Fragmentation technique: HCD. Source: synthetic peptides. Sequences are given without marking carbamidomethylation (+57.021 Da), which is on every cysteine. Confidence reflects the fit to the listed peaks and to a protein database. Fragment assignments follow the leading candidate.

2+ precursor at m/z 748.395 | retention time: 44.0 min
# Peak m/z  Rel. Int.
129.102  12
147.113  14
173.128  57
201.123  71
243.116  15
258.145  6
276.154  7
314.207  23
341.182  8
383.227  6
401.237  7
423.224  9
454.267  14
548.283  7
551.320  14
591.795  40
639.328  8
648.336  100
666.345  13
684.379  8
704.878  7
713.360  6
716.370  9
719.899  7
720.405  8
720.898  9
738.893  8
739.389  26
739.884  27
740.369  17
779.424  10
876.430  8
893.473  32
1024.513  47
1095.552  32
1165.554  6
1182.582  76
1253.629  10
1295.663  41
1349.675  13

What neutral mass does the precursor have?
Subtract 1.00728 from the m/z and multiply the result by 2: 1494.775 Da.

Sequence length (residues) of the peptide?
13 residues.

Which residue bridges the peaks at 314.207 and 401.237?
It works out to 87.030, which fits serine (S) (residue mass 87.032).

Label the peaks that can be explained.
{"y1+": 147.11, "y2+": 276.15, "y3+": 423.22, "y4+": 551.32, "y5+": 666.35, "y6+": 779.42, "y7+": 893.47, "y8+": 1024.51, "y9+": 1095.55, "y9++": 548.28, "y10+": 1182.58, "y10++": 591.80, "y11+": 1295.66, "y11++": 648.34, "y12++": 704.88, "b2+": 201.12, "b3+": 314.21, "b4+": 401.24, "b12+": 1349.68, "y1-H2O+": 129.10, "y2-H2O+": 258.15, "y10-NH3+": 1165.55, "y11-H2O++": 639.33, "b4-H2O+": 383.23, "b5-H2O+": 454.27, "a2+": 173.13, "prec-H2O++": 739.39, "prec-NH3++": 739.88}

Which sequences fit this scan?
1. SILSAMNLDKFEK [99%]